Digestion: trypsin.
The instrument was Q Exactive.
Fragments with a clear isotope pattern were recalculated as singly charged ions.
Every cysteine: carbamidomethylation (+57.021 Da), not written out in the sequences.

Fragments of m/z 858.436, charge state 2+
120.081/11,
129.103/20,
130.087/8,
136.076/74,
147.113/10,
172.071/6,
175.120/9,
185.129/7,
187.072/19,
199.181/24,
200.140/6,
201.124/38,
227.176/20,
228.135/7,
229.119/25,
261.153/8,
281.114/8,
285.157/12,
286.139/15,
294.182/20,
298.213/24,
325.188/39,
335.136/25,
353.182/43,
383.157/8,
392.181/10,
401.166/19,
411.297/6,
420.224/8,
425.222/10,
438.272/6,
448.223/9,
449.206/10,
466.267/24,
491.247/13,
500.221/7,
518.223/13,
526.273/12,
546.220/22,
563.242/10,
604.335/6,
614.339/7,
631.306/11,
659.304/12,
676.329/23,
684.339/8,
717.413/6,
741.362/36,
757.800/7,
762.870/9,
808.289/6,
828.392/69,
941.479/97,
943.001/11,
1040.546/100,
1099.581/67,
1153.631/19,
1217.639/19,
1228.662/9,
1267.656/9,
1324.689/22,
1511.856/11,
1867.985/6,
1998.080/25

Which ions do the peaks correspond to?
y1 +K 147.113
y2 +F 294.182
y3 +M 425.222
y4 +T 526.273
y6 +GT 684.339
y7 +G 741.362
y8 +S 828.392
y9 +L 941.479
y10 +V 1040.546
y11 +I 1153.631
y13 +GN 1324.689
b2 +DL 229.119
b3 +Y 392.181
b4 +G 449.206
b5 +N 563.242
b6 +I 676.329
y1-H2O 129.103
y1-NH3 130.087
b5-NH3 546.220
b6-NH3 659.304
a2 201.124
internal GN 172.071
internal NI-CO 200.140
internal NI 228.135
internal GNI 285.157
internal YGN 335.136
internal LYGN 448.223
imm. F 120.081
imm. Y 136.076

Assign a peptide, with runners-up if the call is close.
DLYGNIVLSGGTTMFK 0.99

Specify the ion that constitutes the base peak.
The peak at m/z 1040.546 is the ion y10, which here means the last 10 residues (VLSGGTTMFK), charge 1+.